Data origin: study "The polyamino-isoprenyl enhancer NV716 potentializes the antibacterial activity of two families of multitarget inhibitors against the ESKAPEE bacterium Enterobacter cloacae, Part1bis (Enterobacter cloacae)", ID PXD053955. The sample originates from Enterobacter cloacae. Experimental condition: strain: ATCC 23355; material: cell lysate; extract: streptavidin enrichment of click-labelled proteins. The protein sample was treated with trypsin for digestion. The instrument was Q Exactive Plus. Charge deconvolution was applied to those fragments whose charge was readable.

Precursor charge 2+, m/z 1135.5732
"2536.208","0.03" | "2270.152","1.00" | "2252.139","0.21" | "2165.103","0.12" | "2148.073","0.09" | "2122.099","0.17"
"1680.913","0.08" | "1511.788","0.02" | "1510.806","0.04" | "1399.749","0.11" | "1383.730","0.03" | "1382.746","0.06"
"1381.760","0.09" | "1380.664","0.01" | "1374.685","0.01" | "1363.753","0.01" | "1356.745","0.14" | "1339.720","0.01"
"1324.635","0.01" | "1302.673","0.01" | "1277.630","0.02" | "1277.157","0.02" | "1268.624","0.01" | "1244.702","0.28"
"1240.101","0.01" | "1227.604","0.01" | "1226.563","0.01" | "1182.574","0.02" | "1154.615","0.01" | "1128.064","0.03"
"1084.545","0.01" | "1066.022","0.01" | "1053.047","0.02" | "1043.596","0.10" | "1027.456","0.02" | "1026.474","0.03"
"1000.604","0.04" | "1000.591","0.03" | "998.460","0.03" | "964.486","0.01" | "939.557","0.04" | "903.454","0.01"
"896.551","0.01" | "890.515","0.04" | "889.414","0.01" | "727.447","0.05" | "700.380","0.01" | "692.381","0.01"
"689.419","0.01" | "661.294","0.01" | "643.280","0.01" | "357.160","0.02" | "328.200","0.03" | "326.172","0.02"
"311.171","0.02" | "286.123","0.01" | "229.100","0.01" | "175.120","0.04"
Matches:
  ETLMDAVEHPEKYPQLTIR (fairly confident, 90%)
Modifications: none | Formula: C100H160N26O32S | Calculated monoisotopic mass: 2269.1413 Da | Precursor mass error: -4.1 ppm | Intensity explained: 53% | Bonds covered: 8 of 18 | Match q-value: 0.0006 | Protein's organism: Enterobacter cloacae | Observed mass: 2269.132 Da
Fragment assignments:
"2536.208","0.03" = ? | "2270.152","1.00" = parent | "2252.139","0.21" = ? | "2165.103","0.12" = ? | "2148.073","0.09" = ? | "2122.099","0.17" = ?
"1680.913","0.08" = y14 | "1511.788","0.02" = ? | "1510.806","0.04" = y12 | "1399.749","0.11" = ? | "1383.730","0.03" = ? | "1382.746","0.06" = ?
"1381.760","0.09" = y11 | "1380.664","0.01" = b12 | "1374.685","0.01" = ? | "1363.753","0.01" = y11-H2O | "1356.745","0.14" = ? | "1339.720","0.01" = ?
"1324.635","0.01" = ? | "1302.673","0.01" = ? | "1277.630","0.02" = ? | "1277.157","0.02" = ? | "1268.624","0.01" = ? | "1244.702","0.28" = y10
"1240.101","0.01" = ? | "1227.604","0.01" = ? | "1226.563","0.01" = ? | "1182.574","0.02" = ? | "1154.615","0.01" = ? | "1128.064","0.03" = ?
"1084.545","0.01" = ? | "1066.022","0.01" = ? | "1053.047","0.02" = ? | "1043.596","0.10" = ? | "1027.456","0.02" = ? | "1026.474","0.03" = b9
"1000.604","0.04" = ? | "1000.591","0.03" = y8-H2O | "998.460","0.03" = a9 | "964.486","0.01" = ? | "939.557","0.04" = ? | "903.454","0.01" = ?
"896.551","0.01" = ? | "890.515","0.04" = y7 | "889.414","0.01" = ? | "727.447","0.05" = y6 | "700.380","0.01" = ? | "692.381","0.01" = ?
"689.419","0.01" = ? | "661.294","0.01" = b6 | "643.280","0.01" = b6-H2O | "357.160","0.02" = ? | "328.200","0.03" = ? | "326.172","0.02" = b3-H2O
"311.171","0.02" = ? | "286.123","0.01" = ? | "229.100","0.01" = ? | "175.120","0.04" = y1